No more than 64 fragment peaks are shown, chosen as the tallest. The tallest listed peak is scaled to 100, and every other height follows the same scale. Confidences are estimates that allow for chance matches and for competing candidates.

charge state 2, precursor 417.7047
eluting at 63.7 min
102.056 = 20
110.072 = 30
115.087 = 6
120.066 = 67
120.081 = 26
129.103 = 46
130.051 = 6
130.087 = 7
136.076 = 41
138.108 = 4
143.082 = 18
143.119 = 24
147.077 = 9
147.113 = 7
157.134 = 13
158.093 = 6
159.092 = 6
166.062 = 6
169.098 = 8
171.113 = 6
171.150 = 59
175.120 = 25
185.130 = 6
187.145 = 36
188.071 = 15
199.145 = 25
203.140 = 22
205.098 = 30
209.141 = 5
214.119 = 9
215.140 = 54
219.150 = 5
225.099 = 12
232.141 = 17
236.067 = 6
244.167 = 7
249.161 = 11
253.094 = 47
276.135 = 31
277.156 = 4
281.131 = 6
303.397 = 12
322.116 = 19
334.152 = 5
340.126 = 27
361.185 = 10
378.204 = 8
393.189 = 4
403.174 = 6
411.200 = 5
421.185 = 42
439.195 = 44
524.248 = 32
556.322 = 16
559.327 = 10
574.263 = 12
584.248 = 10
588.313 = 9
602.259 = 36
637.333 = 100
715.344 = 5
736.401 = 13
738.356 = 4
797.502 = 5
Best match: DHSVYLT, 98%
Chemical formula: C37H55N9O13
Calculated mass: 833.3919 Da
Bonds covered: 5 of 6
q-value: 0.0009
Observed mass: 833.395 Da
Peptide ends: one end was not made by the enzyme
Fragment ions:
102.056	y1-H2O
110.072	Imm-H
120.066	y1
136.076	Imm-Y
215.140	y2-H2O
225.099	a2
253.094	b2
322.116	b3-H2O
340.126	b3
378.204	y3-H2O
411.200	a4
421.185	b4-H2O
439.195	b4
574.263	a5
584.248	b5-H2O
602.259	b5
715.344	b6

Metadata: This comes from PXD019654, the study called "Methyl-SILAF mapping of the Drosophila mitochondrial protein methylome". This sample is of Drosophila melanogaster origin. Proteolysis: trypsin. The method of fragmentation was HCD.